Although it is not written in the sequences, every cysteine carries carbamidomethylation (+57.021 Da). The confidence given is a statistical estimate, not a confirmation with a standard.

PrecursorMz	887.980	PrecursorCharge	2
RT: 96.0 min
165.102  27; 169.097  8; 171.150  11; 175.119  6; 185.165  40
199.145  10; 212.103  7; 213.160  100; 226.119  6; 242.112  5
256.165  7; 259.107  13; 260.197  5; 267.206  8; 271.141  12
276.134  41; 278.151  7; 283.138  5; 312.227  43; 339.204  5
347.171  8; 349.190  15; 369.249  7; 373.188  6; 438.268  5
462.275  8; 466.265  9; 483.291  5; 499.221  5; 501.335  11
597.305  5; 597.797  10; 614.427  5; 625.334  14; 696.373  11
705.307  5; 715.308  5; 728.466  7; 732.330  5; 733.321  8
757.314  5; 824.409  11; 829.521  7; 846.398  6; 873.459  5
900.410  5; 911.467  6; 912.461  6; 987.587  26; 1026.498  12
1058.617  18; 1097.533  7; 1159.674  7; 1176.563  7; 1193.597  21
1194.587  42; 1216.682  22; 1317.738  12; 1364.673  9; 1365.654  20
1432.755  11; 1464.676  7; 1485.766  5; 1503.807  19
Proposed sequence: VLVVGNPANTNAYIAMK - 0.99
PTMs: none
Calculated monoisotopic mass: 1773.9447 Da
Share of listed intensity explained: 39%
Bonds covered: 10 of 16
From protein: Malate dehydrogenase (mdh, Q1LKG0)
Protein's organism: Cupriavidus metallidurans
Observed mass: 1773.945 Da
Residues the ladder does not order: V1-L2, G5-N6, P7-N9, T10-N11, M16-K17
Peak assignments: a2 (185.165) | b2 (213.160) | int VVG (256.165) | int VGN (271.141) | y2 (278.151) | int NPA (283.138) | b3 (312.227) | y3 (349.190) | int LVVG (369.249) | y4 (462.275) | y11(2+) (597.305) | y5 (625.334) | y6 (696.373) | y8 (911.467) | y11-NH3 (1176.563) | y11 (1193.597) | y13 (1364.673)

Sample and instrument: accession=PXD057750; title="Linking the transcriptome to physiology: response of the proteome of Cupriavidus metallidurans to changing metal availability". In terms of species, the sample is from Cupriavidus metallidurans CH34. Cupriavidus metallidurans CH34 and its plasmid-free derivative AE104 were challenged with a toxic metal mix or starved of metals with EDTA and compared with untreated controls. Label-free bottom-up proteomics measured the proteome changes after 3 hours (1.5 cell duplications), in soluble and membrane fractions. Protease used: trypsin. The peptide ions were fragmented by HCD; the mass spectrometer was Orbitrap Exploris 480.